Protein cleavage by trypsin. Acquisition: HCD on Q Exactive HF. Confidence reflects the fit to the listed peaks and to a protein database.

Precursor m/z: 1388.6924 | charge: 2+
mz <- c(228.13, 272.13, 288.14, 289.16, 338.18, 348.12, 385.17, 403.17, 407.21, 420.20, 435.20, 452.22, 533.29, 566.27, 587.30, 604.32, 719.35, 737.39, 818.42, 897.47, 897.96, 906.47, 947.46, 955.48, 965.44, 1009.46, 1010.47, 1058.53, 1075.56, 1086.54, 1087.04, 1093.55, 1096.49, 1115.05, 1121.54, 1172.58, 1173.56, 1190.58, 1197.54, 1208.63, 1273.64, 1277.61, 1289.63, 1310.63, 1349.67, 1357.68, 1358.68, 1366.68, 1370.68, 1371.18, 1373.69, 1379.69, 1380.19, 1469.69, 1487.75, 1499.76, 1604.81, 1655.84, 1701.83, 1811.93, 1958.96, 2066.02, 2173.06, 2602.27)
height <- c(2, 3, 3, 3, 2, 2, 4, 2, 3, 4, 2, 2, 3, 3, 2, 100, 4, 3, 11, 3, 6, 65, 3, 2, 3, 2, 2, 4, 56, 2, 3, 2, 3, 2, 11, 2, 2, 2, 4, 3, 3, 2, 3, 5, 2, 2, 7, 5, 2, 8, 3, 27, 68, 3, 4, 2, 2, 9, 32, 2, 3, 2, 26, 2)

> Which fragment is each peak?
y2 = 289.16 | y3 = 420.20 | y4 = 533.29 | y5 = 604.32 | y6 = 719.35 | y7 = 818.42 | y8 = 947.46 | y9 = 1075.56 | y10 = 1190.58 | y11 = 1277.61 | y13 = 1487.75 | y15 = 1655.84 | y16 = 1811.93 | y16^2+ = 906.47 | y20^2+ = 1086.54 | y21^2+ = 1115.05 | y24^2+ = 1273.64 | b3 = 288.14 | b4 = 435.20 | b10 = 965.44 | b11 = 1121.54 | b13 = 1289.63 | b15 = 1499.76 | b17 = 1701.83 | b19 = 1958.96 | b21 = 2173.06 | b21^2+ = 1087.04 | b25 = 2602.27 | y2-NH3 = 272.13 | y3-NH3 = 403.17 | y9-NH3 = 1058.53 | y10-H2O = 1172.58 | y10-NH3 = 1173.56 | y16-H2O^2+ = 897.47 | y16-NH3^2+ = 897.96 | y17-NH3^2+ = 955.48 | b6-H2O = 587.30 | a4 = 407.21 | a11 = 1093.55 | prec-H2O^2+ = 1379.69 | prec-NH3^2+ = 1380.19 | int IGG = 228.13

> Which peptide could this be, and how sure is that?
{"VMGFIGGTSDRPAPISDKEVDAIMNR": "confident, 99%"}

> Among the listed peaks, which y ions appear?
y2, y3, y4, y5, y6, y7, y8, y9, y10, y11, y13, y15, y16, y20, y21 and y24.

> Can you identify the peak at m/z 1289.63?
The ion at m/z 1289.63 is b13, corresponding to the first 13 residues (VMGFIGGTSDRPA), charge 1+.

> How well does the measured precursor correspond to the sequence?
Calc. m/z 1388.6915, error +0.7 ppm.